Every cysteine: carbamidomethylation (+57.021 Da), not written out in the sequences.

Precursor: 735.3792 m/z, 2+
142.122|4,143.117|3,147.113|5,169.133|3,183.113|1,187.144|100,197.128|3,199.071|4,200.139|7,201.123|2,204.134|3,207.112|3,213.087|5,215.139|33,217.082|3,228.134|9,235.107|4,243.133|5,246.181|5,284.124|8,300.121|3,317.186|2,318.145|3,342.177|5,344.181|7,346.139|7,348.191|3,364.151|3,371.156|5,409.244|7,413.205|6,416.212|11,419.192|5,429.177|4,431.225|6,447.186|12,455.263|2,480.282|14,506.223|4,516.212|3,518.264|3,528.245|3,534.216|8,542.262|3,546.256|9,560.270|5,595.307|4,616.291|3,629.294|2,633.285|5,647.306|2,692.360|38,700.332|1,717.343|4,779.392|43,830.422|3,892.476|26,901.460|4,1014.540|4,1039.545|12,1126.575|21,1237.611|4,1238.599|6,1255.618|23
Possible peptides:
- TIESFLSPDAYVK, probability 99%
PTMs: none; Molecular formula: C68H104N14O22; Error: -0.8 ppm; Matched intensity: 79%; Bonds covered: 11 of 12; Observed mass: 1468.744 Da; Order not shown by the fragments: T1-I2
Matched peaks:
- y1, 147.113
- int(LS-H2O), 183.113
- a2, 187.144
- b2-H2O, 197.128
- int(ES-H2O), 199.071
- int(LS), 201.123
- int(SF-CO), 207.112
- int(PD), 213.087
- b2, 215.139
- int(ES), 217.082
- int(SF), 235.107
- int(IE), 243.133
- y2, 246.181
- int(PDA), 284.124
- int(SPD), 300.121
- b3, 344.181
- int(ESF-H2O), 346.139
- int(SFL), 348.191
- int(ESF), 364.151
- int(SPDA), 371.156
- y3, 409.244
- b4-H2O, 413.205
- int(PDAY), 447.186
- y4, 480.282
- int(PDAYV), 546.256
- b5-H2O, 560.270
- y5, 595.307
- y6, 692.360
- y7, 779.392
- y8, 892.476
- y9, 1039.545
- y10, 1126.575
- y11-H2O, 1237.611
- y11-NH3, 1238.599
- y11, 1255.618

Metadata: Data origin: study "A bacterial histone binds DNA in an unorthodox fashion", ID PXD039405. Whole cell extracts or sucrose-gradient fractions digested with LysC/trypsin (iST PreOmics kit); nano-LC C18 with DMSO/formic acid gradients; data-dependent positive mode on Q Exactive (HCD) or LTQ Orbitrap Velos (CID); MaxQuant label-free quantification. Conditions of this sample: organism: Bdellovibrio bacteriovorus; material: cells; extract: whole cell extract; method: Q Exactive, HCD, 120 min gradient. Peptides were produced with trypsin as the protease. For these spectra the fragmentation method was HCD.